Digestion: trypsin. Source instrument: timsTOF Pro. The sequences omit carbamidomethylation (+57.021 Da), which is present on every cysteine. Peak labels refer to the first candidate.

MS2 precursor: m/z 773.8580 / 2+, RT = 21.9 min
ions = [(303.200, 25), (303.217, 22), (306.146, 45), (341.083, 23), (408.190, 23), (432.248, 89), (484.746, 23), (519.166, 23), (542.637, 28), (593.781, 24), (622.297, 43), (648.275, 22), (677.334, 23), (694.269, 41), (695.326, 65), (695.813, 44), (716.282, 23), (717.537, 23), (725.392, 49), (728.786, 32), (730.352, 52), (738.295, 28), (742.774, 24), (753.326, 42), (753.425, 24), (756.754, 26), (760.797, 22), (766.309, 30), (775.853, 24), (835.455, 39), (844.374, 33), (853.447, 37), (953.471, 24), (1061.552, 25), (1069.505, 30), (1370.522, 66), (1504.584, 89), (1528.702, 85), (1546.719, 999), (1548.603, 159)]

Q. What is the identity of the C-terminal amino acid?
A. K, lysine.

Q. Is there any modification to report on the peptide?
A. Yes, it is modified: deamidation on N7.

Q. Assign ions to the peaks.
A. 303.20 is y3 +GVK, 432.25 is y4 +E, 725.39 is y7 +HGV, 853.45 is y8 +Q, 484.75 is y9++ +N[+0.9840], 730.35 is y14++, 306.15 is b3 +SAF, 694.27 is b7, 835.46 is y8-H2O, 1546.72 is parent

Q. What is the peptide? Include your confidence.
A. SAFGDTN[+0.9840]QHGVEGVK, almost certain

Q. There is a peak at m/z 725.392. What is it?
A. Identity of m/z 725.392: y7 - the last 7 residues (HGVEGVK), charge 1+.

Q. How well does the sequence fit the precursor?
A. Theoretical m/z = 773.8603, thus error = -2.9 ppm.

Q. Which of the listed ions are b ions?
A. b3 and b7.